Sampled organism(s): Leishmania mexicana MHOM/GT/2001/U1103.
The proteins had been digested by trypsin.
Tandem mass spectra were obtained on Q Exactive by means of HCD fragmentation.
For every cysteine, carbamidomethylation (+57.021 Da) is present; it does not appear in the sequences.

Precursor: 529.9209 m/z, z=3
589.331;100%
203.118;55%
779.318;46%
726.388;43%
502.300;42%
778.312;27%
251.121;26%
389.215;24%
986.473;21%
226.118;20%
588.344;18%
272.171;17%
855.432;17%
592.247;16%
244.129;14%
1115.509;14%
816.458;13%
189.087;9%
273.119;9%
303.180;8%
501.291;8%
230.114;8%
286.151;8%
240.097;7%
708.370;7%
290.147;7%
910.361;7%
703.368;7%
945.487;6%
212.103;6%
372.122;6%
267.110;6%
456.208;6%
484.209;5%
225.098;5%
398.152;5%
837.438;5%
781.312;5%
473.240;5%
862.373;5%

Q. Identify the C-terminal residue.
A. R (arginine).

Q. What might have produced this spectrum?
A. TDKQEMEHSLVDR
ID confidence: almost certain

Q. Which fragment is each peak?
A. a2 (189.087); internal-HS (225.098); internal-DK (244.129); internal-EH (267.110); y2-NH3 (273.119); y2 (290.147); y3 (389.215); internal-MEH (398.152); b4-NH3 (456.208); b4 (473.240); y4 (502.300); y5 (589.331); y6 (726.388); y7 (855.432); y8 (986.473); y9 (1115.509)

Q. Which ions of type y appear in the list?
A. y2, y3, y4, y5, y6, y7, y8 and y9.

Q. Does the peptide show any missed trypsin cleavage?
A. Missed cleavage count: 1; located after K3.